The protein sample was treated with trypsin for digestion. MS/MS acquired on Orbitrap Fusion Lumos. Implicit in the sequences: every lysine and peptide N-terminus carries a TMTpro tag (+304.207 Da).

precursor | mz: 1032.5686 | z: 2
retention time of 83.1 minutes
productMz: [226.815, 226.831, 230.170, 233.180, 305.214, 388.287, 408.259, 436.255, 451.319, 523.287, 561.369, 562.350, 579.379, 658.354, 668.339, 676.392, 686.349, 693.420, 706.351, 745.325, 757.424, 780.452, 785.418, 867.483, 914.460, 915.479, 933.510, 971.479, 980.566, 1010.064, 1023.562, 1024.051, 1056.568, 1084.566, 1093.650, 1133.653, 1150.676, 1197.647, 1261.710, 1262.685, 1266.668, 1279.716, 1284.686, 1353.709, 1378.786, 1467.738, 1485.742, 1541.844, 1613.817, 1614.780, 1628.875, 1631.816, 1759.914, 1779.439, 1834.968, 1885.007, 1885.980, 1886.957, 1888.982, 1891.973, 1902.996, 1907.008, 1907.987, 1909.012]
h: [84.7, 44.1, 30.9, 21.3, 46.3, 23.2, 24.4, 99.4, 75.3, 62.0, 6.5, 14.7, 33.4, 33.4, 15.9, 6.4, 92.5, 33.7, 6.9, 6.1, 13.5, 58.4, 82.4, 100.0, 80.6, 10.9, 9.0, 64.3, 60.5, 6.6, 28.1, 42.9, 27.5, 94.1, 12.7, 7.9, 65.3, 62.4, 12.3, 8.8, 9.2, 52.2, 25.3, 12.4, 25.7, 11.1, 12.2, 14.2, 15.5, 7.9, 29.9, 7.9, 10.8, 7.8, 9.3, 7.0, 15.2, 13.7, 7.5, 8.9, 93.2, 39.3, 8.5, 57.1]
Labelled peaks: 451.319 y1, 579.379 y2, 693.420 y3, 780.452 y4, 867.483 y5, 980.566 y6, 1093.650 y7, 1150.676 y8, 1279.716 y9, 1378.786 y10, 1541.844 y11, 1628.875 y12, 436.255 b1, 523.287 b2, 686.349 b3, 785.418 b4, 914.460 b5, 971.479 b6, 1084.566 b7, 1197.647 b8, 1284.686 b9, 1485.742 b11, 1613.817 b12, 561.369 y2-H2O, 562.350 y2-NH3, 676.392 y3-NH3, 1133.653 y8-NH3, 1261.710 y9-H2O, 1262.685 y9-NH3, 668.339 b3-H2O, 1266.668 b9-H2O, 1353.709 b10-H2O, 1467.738 b11-H2O, 408.259 a1, 658.354 a3, 757.424 a4, 1056.568 a7, 1023.562 precursor-H2O²⁺, 1024.051 precursor-NH3²⁺, 305.214 tag ion
Likeliest peptide: MSYVEGLLSSNQK, probability 99%
PTMs: only the fixed ones
Elemental formula: C78[13C]14H152N18[15N]4O28S
Monoisotopic mass: 2063.1218 Da
Error: +0.4 ppm
Cleavages seen: 12 of 12
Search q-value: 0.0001
Precursor neutral mass: 2063.123 Da
Residues whose order the peaks leave open: none